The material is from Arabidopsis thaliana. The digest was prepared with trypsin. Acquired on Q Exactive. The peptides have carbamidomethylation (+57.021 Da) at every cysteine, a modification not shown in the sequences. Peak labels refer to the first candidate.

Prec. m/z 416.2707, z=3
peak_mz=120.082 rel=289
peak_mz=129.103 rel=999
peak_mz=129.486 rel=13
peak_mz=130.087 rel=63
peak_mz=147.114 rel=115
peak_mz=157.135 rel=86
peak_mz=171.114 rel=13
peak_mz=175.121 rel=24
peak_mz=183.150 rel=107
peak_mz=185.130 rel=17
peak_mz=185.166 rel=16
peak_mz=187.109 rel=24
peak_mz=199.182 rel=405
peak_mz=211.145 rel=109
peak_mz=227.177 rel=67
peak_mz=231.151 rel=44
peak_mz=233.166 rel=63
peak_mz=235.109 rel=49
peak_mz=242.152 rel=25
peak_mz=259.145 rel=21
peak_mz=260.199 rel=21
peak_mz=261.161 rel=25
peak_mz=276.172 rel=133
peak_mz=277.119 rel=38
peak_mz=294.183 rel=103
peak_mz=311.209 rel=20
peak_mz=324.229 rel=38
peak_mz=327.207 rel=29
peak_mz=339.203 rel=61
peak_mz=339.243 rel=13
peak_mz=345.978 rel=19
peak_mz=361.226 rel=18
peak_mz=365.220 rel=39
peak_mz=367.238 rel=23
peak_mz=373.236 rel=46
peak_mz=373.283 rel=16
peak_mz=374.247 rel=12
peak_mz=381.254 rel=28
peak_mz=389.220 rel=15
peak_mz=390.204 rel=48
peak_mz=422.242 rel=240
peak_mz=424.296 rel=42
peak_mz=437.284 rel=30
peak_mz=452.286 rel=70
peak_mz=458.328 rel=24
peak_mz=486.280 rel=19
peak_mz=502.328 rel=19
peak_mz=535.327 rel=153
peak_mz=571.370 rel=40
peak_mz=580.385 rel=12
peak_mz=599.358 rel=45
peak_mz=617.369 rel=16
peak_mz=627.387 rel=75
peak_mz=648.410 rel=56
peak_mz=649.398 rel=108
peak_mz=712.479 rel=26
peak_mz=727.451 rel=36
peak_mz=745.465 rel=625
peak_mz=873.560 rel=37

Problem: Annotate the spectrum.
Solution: 120.082 Imm-F, 129.103 y1-H2O, 130.087 y1-NH3, 147.114 y1, 171.114 int IG, 183.150 int PL-CO, 199.182 a2, 211.145 int PL, 227.177 b2, 233.166 int IF-CO, 242.152 int IGA, 261.161 int IF, 276.172 y2-H2O, 294.183 y2, 324.229 int PLI, 339.243 int KPL, 365.220 y3, 373.236 y7++, 374.247 b3, 381.254 int PLIG, 389.220 int IGAF, 422.242 y4, 437.284 y8++, 452.286 int PLIGA, 535.327 y5, 599.358 int PLIGAF, 648.410 y6, 712.479 b6, 745.465 y7, 873.560 y8

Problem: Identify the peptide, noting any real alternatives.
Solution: {"LIFKPLIGAFK": "99%"}

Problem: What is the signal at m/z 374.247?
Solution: Ion: b3. m/z: 374.247. Corresponds to the first 3 residues (LIF), charge 1+.

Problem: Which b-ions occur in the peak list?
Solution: b2, b3 and b6.